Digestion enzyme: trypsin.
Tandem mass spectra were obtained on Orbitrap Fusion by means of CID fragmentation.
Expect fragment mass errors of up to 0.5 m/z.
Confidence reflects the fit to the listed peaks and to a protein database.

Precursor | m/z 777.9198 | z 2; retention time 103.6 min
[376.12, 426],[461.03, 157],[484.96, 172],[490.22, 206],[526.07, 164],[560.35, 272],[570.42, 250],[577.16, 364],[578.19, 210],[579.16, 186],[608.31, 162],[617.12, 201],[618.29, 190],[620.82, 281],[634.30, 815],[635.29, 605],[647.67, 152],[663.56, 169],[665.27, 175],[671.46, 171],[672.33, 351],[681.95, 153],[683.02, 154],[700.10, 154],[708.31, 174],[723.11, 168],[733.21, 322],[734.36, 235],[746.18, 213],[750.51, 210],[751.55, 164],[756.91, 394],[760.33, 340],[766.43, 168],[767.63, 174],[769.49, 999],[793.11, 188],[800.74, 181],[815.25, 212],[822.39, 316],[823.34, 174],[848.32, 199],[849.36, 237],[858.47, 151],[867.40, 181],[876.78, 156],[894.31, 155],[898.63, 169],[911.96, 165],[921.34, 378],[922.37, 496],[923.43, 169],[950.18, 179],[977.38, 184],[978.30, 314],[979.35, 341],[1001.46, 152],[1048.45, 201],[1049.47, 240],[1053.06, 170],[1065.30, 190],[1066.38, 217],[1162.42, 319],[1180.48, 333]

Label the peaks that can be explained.
376.12 -> y1 +K(+229.16), 490.22 -> y2 +N, 577.16 -> y3 +S, 634.30 -> y4 +G, 733.21 -> y5 +V, 848.32 -> y6 +D, 977.38 -> y7 +E, 1048.45 -> y8 +A, 822.39 -> b7, 921.34 -> b8 +V, 978.30 -> b9 +G, 1065.30 -> b10 +S, 617.12 -> y4-NH3, 823.34 -> b7 13C

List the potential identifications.
LVFFAEDVGSNK(+229.16) (0.99)

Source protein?
Amyloid-beta precursor protein (APP, P05067), residues 688 to 699.

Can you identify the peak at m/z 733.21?
What appears at m/z 733.21 is y5, namely the last 5 residues (VGSNK), charge 1+.

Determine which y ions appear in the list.
y1, y2, y3, y4, y5, y6, y7 and y8.

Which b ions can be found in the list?
b7, b8, b9 and b10.